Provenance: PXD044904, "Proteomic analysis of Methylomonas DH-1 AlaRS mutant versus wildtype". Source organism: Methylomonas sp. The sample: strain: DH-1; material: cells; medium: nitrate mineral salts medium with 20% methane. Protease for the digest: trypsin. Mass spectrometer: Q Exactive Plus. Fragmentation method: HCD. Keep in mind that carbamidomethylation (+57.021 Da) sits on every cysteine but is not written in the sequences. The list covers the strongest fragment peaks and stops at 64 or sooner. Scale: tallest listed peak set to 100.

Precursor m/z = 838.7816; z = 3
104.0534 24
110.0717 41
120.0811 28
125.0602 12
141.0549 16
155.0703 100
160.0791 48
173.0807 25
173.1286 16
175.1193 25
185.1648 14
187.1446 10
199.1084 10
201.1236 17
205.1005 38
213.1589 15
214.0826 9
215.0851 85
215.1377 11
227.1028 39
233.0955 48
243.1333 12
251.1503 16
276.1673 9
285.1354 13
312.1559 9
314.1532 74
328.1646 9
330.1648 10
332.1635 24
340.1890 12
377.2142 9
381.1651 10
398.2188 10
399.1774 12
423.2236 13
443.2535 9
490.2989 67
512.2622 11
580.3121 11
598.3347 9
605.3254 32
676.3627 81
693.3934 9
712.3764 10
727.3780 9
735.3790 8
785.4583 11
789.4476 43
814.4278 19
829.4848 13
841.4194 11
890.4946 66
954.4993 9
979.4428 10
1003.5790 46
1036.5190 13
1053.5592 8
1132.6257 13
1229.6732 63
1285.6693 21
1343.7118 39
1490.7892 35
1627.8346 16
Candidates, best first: {"MTVLESILHFNPELTLADLTTR": 0.99}
Monoisotopic mass: 2513.3200 Da; Precursor mass error: +1.2 ppm; Share of listed intensity explained: 76%; Cleavages seen: 16 of 21; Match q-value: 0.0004; Protein match: Lysine--tRNA ligase (lysS, A0ABY2CWV2); Protein positions: 320-341; Observed mass: 2513.323 Da; Residues the ladder does not order: M1-T2, L4-L8
Peak assignments: {"215.09": "b2-H2O", "676.36": "y6", "314.15": "b3-H2O", "490.30": "y4", "890.49": "y8", "1229.67": "y11", "233.10": "b2", "1003.58": "y9", "789.45": "y7", "110.07": "H immonium", "227.10": "int PE", "1343.71": "y12", "205.10": "a2", "1490.79": "y13", "605.33": "y5", "120.08": "F immonium", "175.12": "y1", "332.16": "b3", "104.05": "M immonium", "1285.67": "b11", "814.43": "y14++", "201.12": "int TV", "173.13": "int TV-CO", "1627.83": "y14", "251.15": "int LH", "213.16": "int VL", "185.16": "int VL-CO", "285.14": "int HF", "1132.63": "y10", "340.19": "int PEL", "243.13": "int LE", "399.18": "int HFN", "215.14": "int LT", "512.26": "int LHFN", "330.16": "int LES", "187.14": "int LT-CO", "398.22": "int LHF", "199.11": "int PE-CO", "312.16": "int LES-H2O", "377.21": "y3", "443.25": "int TVLE", "276.17": "y2"}